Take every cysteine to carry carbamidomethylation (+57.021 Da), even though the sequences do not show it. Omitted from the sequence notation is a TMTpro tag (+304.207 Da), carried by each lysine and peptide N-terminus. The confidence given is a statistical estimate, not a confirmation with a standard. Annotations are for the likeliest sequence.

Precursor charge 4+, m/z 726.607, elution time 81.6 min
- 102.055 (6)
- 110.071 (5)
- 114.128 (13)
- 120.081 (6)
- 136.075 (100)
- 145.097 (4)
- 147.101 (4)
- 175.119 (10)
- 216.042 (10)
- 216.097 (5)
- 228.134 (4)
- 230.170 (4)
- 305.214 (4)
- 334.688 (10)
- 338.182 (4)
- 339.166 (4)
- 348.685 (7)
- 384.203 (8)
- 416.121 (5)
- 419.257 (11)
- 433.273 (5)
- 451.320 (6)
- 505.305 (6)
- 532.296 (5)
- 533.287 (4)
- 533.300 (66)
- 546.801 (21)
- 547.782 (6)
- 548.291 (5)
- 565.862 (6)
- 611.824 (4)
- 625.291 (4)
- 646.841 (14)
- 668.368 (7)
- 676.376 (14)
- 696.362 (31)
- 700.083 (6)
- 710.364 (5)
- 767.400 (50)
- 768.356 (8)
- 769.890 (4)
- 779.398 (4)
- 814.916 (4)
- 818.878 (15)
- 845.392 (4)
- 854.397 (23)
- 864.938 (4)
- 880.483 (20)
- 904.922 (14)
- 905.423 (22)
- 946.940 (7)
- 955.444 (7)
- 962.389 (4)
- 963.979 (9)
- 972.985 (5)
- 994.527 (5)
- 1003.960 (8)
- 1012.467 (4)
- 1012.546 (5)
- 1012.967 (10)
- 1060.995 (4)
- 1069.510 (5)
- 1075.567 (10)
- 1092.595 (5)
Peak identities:
175.119	y1
338.182	y2
676.376	y5
1092.595	y8
546.801	y8++
646.841	y10++
768.356	y11++
818.878	y12++
854.397	y13++
904.922	y14++
955.444	y15++
1012.467	y16++
419.257	b1
533.300	b2
696.362	b3
767.400	b4
880.483	b5
994.527	b6
1075.567	y8-NH3
845.392	y13-H2O++
1003.960	y16-NH3++
505.305	a2
668.368	a3
216.097	NT internal
228.134	LN internal
416.121	ATY(ph) internal
102.055	immonium E
136.075	immonium Y
216.042	immonium Y(ph)
305.214	tag ion
905.423	y14++ 13C
Best candidate: NNYALNTTATY(ph)AEPYRPIQYR
Probability: 99%
Monoisotopic mass: 2902.3976 Da
Share of listed intensity explained: 74%
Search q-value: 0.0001
Precursor neutral mass: 2902.399 Da

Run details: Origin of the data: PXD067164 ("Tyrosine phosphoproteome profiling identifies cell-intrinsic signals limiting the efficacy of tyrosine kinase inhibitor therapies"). Organism of origin: Homo sapiens. Sample details: material: cultured cancer cells; medium: RPMI-1640 with 10% FBS; extract: phosphotyrosine peptide immunoprecipitation then Fe-NTA enrichment. Proteolysis was carried out with trypsin. Fragment spectra were generated by HCD and measured on Orbitrap Exploris 480.